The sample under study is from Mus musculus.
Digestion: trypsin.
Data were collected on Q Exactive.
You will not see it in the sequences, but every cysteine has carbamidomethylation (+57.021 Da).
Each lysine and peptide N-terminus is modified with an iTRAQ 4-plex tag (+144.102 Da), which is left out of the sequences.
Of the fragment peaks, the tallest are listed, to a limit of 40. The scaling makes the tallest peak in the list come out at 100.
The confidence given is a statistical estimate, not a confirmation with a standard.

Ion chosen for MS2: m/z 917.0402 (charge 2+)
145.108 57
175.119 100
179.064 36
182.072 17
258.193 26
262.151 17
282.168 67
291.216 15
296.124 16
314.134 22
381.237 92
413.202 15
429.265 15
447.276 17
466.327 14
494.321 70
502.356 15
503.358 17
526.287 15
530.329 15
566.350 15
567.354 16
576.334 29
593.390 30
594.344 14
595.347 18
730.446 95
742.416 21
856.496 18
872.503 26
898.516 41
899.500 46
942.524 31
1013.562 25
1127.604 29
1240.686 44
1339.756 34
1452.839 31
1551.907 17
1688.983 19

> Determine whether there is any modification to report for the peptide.
None to report.

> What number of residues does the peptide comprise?
Residues: 15.

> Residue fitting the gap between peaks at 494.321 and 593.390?
The step is 99.069; valine (V) has residue mass 99.068 and matches it.

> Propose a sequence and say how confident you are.
#1 HVIVLNAPDTVLIER - very strong, 99%

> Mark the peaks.
175.119 → y1
530.329 → y4
730.446 → y6
942.524 → y8
1013.562 → y9
1127.604 → y10
1240.686 → y11
1339.756 → y12
1452.839 → y13
1551.907 → y14
282.168 → b1
381.237 → b2
494.321 → b3
593.390 → b4
466.327 → a3
296.124 → int PDT-18
314.134 → int PDT
413.202 → int PDTV
526.287 → int PDTVL
145.108 → whole tag

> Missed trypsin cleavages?
Missed sites: 0.